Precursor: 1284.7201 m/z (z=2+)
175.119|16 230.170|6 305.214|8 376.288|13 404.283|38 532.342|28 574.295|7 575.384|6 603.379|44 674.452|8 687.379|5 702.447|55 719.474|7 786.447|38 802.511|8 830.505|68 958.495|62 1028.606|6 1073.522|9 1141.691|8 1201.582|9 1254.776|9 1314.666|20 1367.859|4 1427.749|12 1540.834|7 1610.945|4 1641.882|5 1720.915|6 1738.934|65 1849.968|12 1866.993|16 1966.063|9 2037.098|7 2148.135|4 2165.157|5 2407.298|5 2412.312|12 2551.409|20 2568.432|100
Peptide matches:
  [TMTpro]-VQAVQPTLILQDGDVINLGDR - 99%
Modifications: a TMTpro tag on the N-terminus | Intensity explained: 93% | Backbone bonds with an ion: 16 of 20 | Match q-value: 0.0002 | Protein match: Acyl-coenzyme A thioesterase MBLAC2 (Mblac2, D4A249) | Position in protein: 140-160 | Taxon: Rattus norvegicus | Precursor neutral mass: 2567.426 Da
Matched peaks: 175.12 = y1; 574.30 = y5; 687.38 = y6; 786.45 = y7; 958.50 = y9; 1073.52 = y10; 1201.58 = y11; 1314.67 = y12; 1427.75 = y13; 1540.83 = y14; 1641.88 = y15; 1738.93 = y16; 1866.99 = y17; 1966.06 = y18; 2037.10 = y19; 2165.16 = y20; 404.28 = b1; 532.34 = b2; 603.38 = b3; 702.45 = b4; 830.51 = b5; 1028.61 = b7; 1141.69 = b8; 1254.78 = b9; 1367.86 = b10; 1610.95 = b12; 1720.92 = y16-H2O; 1849.97 = y17-NH3; 2148.14 = y20-NH3; 376.29 = a1; 575.38 = a3; 674.45 = a4; 802.51 = a5; 2568.43 = p; 305.21 = cleaved tag

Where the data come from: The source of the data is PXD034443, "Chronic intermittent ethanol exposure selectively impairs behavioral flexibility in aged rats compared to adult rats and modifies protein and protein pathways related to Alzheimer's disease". Taxonomy: Rattus norvegicus. Experimental condition: material: hippocampus; time: young adult (8 weeks old at start); tmt mix: ethanol gavage and water gavage rats; fraction: 1. Proteins were cut into peptides with trypsin. MS used: Q Exactive HF.